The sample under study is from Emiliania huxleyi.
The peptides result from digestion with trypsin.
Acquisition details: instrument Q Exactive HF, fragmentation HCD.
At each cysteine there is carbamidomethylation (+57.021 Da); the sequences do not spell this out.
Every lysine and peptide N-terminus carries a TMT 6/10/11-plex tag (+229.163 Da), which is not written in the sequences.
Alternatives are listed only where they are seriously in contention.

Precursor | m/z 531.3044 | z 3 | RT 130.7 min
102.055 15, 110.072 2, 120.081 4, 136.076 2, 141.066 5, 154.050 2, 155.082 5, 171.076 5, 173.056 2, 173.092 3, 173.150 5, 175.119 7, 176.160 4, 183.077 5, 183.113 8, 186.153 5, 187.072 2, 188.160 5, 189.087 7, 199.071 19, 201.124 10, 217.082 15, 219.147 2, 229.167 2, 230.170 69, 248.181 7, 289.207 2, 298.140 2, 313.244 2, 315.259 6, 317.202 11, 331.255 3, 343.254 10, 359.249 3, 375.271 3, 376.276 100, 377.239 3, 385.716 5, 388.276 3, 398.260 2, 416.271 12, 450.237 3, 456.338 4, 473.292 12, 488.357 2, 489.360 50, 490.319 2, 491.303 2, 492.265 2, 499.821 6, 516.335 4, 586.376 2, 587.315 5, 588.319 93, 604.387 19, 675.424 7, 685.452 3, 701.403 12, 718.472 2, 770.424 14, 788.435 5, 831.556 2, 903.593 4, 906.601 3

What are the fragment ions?
y1: 376.276
y2: 489.360
y3: 604.387
y4: 675.424
b1: 317.202
b2: 416.271
b3: 473.292
b4: 588.319
b5: 701.403
b6: 788.435
y1-NH3: 359.249
y3-H2O: 586.376
b2-H2O: 398.260
b6-H2O: 770.424
a1: 289.207
a2: 388.276
int. GD: 173.056
int. LS-H2O: 183.113
int. AD: 187.072
int. SE-CO: 189.087
int. SE-H2O: 199.071
int. LS: 201.124
int. SE: 217.082
imm E: 102.055
cleaved tag: 230.170

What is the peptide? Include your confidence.
SVGDLSEADLK (very high)

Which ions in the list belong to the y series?
y1, y2, y3 and y4.